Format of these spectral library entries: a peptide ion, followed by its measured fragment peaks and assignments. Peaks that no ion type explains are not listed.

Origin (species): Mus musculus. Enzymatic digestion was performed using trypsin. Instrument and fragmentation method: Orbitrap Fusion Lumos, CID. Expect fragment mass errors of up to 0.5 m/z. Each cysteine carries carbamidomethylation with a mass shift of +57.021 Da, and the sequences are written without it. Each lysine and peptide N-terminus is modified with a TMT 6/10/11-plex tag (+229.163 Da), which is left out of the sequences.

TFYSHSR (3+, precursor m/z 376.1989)
```
136.01 40 "Imm-Y"
175.04 7 "y1"
200.15 28 "y3²⁺"
234.56 9 "y4-H2O²⁺"
243.73 27 "y4²⁺"
262.09 46 "y2"
325.17 10 "y5²⁺"
331.24 44 "b1"
370.23 94 "parent-H2O³⁺"
399.14 61 "y3"
400.17 9 "y3 M+1"
424.31 7 "b5-H2O²⁺"
433.26 10 "b5²⁺"
450.24 5 "a2"
477.16 5 "b6²⁺"
478.22 100 "b2"
479.20 20 "b2 M+1"
486.20 78 "y4"
487.23 10 "y4 M+1"
641.32 40 "b3"
642.32 12 "b3 M+1"
710.29 5 "b4-H2O"
728.30 19 "b4"
729.34 5 "b4 M+1"
```
Probability correct: 99%

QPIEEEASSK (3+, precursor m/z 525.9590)
```
376.25 24 "y1"
377.27 3 "y1 M+1"
438.14 20 "b2-NH3"
463.28 18 "y2"
464.32 5 "y2 M+1"
469.23 5 "b6-H2O²⁺"
478.35 28 "b6²⁺"
514.00 100 "b7²⁺"
550.29 20 "y3"
557.40 16 "b8²⁺"
568.31 7 "b3"
591.70 19 "b9-H2O²⁺"
603.30 4 "y4-H2O"
621.36 4 "y4"
697.34 7 "b4"
826.38 5 "b5"
955.40 5 "b6"
```
Probability correct: 99%

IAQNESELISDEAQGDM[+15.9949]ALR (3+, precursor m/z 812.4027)
```
506.25 16 "y4"
614.57 98 "b9²⁺"
621.31 24 "y5"
658.04 42 "b10²⁺"
678.33 100 "y6"
679.29 45 "y6 M+1"
785.41 34 "b5"
789.33 29 "y7-NH3"
790.33 13 "y7-NH3 M+1"
877.40 40 "y8"
878.41 21 "y8 M+1"
1001.49 53 "b7"
1006.44 14 "y9"
1114.57 51 "b8"
1115.58 41 "b8 M+1"
1121.42 23 "y10"
1208.50 44 "y11"
1209.48 35 "y11 M+1"
1227.61 82 "b9"
1228.62 78 "b9 M+1"
```
Probability correct: 99%